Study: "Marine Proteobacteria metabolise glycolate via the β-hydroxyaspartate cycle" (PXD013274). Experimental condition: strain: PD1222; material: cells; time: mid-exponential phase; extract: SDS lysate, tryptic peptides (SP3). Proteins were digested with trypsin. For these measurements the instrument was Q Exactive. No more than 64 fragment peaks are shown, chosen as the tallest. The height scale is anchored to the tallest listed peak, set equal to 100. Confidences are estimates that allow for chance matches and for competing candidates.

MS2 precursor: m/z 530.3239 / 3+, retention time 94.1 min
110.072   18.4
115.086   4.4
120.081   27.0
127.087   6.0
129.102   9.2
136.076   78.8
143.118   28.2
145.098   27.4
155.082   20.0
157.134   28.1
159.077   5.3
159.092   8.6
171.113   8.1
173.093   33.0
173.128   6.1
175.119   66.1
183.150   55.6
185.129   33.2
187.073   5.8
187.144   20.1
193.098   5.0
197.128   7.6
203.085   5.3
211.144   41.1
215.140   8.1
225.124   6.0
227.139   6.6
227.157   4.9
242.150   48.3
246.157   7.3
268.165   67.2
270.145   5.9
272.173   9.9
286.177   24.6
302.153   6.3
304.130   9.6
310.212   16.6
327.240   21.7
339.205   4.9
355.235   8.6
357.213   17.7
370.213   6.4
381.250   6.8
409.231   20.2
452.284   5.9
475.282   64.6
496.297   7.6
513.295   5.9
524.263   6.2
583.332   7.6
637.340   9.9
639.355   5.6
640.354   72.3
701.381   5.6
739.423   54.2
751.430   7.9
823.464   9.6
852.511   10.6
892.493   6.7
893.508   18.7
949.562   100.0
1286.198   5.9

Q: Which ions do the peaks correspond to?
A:
* 110.07 = immonium H
* 143.12 = internal LG-CO
* 145.10 = a2
* 155.08 = b2-H2O
* 157.13 = internal LA-CO
* 171.11 = internal LG
* 173.09 = b2
* 175.12 = y1
* 183.15 = internal LP-CO
* 185.13 = internal LA
* 187.14 = internal TL-CO
* 197.13 = internal TL-H2O
* 211.14 = internal LP
* 215.14 = internal TL
* 242.15 = internal ALG
* 246.16 = y2
* 268.17 = b3-H2O
* 286.18 = b3
* 310.21 = internal PLV
* 339.21 = b4-H2O
* 355.24 = internal LALG
* 357.21 = b4
* 370.21 = y7++
* 381.25 = internal LGLP
* 452.28 = b5-H2O
* 475.28 = y9++
* 496.30 = y4
* 583.33 = y5
* 640.35 = y6
* 739.42 = y7
* 852.51 = y8
* 949.56 = y9

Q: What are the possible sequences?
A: ATLALGLPLVGSHLAR
Confidence: 0.99
Close rivals: n/a